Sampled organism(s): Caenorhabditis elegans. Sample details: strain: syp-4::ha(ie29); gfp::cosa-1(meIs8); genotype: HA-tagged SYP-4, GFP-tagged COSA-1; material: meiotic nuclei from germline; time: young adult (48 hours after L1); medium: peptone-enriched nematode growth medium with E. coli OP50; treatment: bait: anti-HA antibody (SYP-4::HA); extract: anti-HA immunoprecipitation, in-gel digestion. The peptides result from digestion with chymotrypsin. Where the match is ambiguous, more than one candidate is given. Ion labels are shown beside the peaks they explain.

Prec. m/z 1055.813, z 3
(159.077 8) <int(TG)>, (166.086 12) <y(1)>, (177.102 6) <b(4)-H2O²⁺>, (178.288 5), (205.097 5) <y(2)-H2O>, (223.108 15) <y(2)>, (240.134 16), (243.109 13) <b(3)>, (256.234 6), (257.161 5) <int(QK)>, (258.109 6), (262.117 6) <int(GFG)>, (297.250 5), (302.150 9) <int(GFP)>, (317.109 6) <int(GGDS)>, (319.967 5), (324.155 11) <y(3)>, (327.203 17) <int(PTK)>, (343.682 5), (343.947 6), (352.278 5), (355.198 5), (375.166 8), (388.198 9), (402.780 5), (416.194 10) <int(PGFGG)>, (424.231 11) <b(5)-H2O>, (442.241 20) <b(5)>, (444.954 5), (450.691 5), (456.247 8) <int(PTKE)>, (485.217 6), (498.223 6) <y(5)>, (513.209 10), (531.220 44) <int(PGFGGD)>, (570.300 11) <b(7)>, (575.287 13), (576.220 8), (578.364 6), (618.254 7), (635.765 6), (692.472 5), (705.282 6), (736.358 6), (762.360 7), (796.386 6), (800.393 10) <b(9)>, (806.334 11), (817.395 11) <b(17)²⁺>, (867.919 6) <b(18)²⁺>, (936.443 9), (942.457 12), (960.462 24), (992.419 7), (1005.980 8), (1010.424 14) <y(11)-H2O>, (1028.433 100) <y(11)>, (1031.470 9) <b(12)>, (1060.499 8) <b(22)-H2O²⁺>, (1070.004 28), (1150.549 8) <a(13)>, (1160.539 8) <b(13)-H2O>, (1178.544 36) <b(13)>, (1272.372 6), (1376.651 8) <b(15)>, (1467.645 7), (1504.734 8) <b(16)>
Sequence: GGQKAGATESSGFPTKETSTSQPGFGGDSSTGF
Estimated confidence: 0.90
Mods: none
Formula: C133H201N37O53
Matched intensity: 60%
Cleavages seen: 15 of 32
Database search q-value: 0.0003
From protein: ATP-dependent RNA helicase glh-4 (glh-4, O76743)
Species: Caenorhabditis elegans